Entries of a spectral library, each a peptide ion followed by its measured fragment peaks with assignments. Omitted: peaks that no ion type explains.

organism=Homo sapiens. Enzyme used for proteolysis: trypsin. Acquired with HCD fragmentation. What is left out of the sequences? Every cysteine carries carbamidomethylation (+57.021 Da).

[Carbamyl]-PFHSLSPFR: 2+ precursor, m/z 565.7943
110.072 100 imm H
113.072 22 a1
120.081 21 imm F
141.066 33 b1
175.119 16 y1
207.088 3 internal-HS-H2O
225.098 4 internal-HS
285.135 4 internal-FH
288.134 3 b2
397.199 6 a3
402.214 4 y3-NH3
419.241 15 y3
422.227 13 y7²⁺
425.193 12 b3
506.273 24 y4
512.226 3 b4
556.787 3 precursor-H2O²⁺
619.357 30 y5
706.390 94 y6
843.450 46 y7
990.515 4 y8
Confidence in the match: 0.99

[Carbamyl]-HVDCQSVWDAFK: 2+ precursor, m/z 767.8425
110.072 100 imm H
120.081 56 imm F
129.102 47 y1-H2O
130.086 34 y1-NH3
147.113 51 y1
153.077 70 a1
159.092 20 imm W
181.072 87 b1
216.098 4 internal-QS
276.170 4 y2-H2O
280.140 17 b2
289.097 4 internal-CQ
294.180 31 y2
302.113 16 internal-WD
365.219 30 y3
373.150 11 internal-WDA
395.165 5 b3
480.244 24 y4
555.193 6 b4
666.226 5 b5-NH3
666.321 28 y5
765.395 9 y6
851.344 4 b7-H2O
852.430 5 y7
1140.497 11 y9
1255.527 17 y10
1354.624 6 y11
Confidence in the match: 0.99